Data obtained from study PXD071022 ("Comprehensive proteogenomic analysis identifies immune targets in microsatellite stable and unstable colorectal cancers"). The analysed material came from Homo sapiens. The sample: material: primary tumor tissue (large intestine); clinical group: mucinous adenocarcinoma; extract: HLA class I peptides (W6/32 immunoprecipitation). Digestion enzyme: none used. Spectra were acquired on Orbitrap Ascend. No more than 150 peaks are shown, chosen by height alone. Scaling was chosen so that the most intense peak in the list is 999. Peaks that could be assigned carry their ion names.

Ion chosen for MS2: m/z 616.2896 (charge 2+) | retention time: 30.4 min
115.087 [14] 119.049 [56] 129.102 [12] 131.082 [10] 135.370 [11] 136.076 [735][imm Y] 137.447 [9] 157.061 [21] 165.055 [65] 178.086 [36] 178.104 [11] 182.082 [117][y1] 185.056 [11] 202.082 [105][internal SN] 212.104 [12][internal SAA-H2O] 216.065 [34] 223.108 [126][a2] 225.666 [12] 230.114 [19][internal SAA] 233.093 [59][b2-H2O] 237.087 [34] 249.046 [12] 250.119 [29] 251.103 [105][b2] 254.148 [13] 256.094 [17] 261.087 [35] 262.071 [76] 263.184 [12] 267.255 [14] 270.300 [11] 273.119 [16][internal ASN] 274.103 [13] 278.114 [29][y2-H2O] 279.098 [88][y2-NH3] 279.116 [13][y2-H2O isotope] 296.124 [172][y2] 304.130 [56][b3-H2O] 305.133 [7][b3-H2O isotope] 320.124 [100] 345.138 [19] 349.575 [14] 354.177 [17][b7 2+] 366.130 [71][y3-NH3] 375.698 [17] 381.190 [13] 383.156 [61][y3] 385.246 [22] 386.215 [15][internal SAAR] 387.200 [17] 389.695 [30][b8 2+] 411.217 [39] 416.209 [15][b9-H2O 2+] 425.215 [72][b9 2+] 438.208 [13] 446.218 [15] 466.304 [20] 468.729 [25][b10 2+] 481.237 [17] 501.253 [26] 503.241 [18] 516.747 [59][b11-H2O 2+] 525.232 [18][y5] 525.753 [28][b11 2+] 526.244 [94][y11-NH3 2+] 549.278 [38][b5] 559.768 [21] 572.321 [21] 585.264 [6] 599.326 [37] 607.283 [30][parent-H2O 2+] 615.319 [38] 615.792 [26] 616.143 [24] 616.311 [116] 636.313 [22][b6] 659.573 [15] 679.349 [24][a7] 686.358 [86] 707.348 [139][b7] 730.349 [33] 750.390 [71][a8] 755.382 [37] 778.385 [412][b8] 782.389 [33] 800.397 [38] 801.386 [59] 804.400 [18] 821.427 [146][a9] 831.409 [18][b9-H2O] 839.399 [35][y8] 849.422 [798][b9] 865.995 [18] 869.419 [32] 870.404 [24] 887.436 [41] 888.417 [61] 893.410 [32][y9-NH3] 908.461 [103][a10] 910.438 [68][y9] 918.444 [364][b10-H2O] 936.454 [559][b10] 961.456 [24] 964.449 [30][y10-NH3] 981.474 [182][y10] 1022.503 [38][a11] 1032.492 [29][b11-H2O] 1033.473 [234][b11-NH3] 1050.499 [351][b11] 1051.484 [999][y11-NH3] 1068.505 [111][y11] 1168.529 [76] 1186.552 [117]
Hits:
1. YSAARSAAASNY	secure
Elemental formula: C52H78N16O19; Precursor mass error: +1.4 ppm; Intensity explained: 78%; Cleavages seen: 11 of 11; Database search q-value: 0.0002; Species: Homo sapiens